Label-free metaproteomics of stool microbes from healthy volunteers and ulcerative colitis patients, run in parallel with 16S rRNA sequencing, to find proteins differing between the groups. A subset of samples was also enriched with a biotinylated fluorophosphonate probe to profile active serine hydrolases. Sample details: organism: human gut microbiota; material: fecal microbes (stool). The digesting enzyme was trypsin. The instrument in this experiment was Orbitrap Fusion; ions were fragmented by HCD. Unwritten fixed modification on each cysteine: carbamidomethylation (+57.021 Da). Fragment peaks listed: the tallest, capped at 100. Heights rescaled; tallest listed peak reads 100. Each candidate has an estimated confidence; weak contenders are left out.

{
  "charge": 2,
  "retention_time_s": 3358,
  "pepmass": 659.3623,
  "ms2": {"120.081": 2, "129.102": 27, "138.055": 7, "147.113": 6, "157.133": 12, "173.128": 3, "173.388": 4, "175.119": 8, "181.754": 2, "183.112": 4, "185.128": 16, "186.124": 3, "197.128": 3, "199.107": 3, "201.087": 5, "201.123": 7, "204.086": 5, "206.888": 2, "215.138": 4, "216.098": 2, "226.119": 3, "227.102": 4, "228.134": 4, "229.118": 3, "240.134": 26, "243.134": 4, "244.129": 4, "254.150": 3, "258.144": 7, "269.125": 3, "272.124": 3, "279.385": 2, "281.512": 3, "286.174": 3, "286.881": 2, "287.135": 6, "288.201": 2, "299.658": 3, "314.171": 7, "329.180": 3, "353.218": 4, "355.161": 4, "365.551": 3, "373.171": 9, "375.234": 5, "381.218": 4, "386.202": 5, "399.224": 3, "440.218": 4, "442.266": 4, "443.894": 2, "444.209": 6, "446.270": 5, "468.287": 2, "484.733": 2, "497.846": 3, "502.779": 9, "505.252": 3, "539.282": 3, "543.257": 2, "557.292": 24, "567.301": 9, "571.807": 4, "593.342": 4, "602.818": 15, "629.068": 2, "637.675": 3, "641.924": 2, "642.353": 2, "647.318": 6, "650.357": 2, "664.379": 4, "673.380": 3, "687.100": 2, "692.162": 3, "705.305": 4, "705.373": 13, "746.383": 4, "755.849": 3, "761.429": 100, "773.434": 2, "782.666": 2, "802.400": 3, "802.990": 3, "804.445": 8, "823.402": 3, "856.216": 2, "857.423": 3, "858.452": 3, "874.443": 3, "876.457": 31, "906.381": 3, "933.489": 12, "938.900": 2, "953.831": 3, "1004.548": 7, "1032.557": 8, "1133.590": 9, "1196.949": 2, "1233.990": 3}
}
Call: LAEKDPAFASIR
Certainty: 0.99
Modified residues: none
Chemical formula: C59H96N16O18
Calculated mass: 1316.7089 Da
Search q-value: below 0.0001
Observed mass: 1316.710 Da
Peak identities:
mz,ion
120.081,imm(F)
157.133,a2
173.128,SI-CO internal
175.119,y1
183.112,SI-H2O internal
185.128,b2
201.087,AE internal
201.123,SI internal
240.134,EK-H2O internal
244.129,KD internal
258.144,EK internal
286.174,a3
288.201,y2
314.171,b3
329.180,AEK internal
355.161,EKD-H2O internal
373.171,EKD internal
375.234,y3
381.218,y7++
442.266,b4
444.209,AEKD internal
446.270,y4
502.779,y9++
539.282,b5-H2O
557.292,b5
567.301,y10++
593.342,y5
602.818,y11++
650.357,precursor-H2O++
664.379,y6
761.429,y7
858.452,y8-H2O
876.457,y8
1004.548,y9
1133.590,y10